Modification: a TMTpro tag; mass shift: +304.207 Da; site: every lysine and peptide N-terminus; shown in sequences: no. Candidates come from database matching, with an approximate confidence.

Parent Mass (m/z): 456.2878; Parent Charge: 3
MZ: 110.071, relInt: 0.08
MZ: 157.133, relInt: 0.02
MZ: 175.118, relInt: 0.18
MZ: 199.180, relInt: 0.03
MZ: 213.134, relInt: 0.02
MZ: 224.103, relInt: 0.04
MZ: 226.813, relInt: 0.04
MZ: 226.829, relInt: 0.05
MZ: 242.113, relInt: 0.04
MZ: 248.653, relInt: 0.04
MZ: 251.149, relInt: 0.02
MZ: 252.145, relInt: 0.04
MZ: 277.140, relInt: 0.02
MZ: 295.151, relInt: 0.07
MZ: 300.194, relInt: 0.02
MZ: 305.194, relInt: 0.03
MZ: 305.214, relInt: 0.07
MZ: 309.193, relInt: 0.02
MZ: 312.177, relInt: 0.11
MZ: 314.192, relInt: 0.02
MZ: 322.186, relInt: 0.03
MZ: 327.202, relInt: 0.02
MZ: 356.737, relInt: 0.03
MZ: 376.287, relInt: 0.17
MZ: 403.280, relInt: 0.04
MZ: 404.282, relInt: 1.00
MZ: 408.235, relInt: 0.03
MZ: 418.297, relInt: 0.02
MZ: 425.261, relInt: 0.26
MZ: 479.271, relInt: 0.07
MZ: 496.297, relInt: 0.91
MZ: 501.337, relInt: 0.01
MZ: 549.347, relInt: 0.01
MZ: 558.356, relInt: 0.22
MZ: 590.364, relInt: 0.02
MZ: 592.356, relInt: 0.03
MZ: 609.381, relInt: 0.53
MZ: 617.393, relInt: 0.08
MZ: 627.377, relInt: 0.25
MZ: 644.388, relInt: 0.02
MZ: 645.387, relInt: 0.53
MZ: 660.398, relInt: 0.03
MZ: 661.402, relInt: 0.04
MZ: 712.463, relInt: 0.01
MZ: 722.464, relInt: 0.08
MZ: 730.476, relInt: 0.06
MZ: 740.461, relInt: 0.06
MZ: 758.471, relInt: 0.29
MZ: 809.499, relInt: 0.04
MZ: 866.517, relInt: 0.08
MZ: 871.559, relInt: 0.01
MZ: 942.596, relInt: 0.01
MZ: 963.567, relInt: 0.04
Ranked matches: {"VPGSLIALHR": 0.99}
Mods: only the fixed ones
Molecular formula: C56[13C]7H108N16[15N]2O15
Mass error: -0.1 ppm
Backbone bonds with an ion: 9 of 9
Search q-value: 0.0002
Explained peaks: {"175.118": "y1", "312.177": "y2", "425.261": "y3", "213.134": "y3++", "496.297": "y4", "248.653": "y4++", "609.381": "y5", "305.194": "y5++", "722.464": "y6", "809.499": "y7", "866.517": "y8", "963.567": "y9", "404.282": "b1", "501.337": "b2", "558.356": "b3", "645.387": "b4", "758.471": "b5", "871.559": "b6", "942.596": "b7", "295.151": "y2-NH3", "408.235": "y3-NH3", "479.271": "y4-NH3", "592.356": "y5-NH3", "627.377": "b4-H2O", "740.461": "b5-H2O", "376.287": "a1", "617.393": "a4", "730.476": "a5", "224.103": "int(PGS-H2O)", "242.113": "int(PGS)", "251.149": "int(LH)", "322.186": "int(ALH)", "110.071": "H immonium", "305.214": "tag ion"}

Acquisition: Peptides were produced with trypsin as the protease. The instrument used was Orbitrap Fusion Lumos.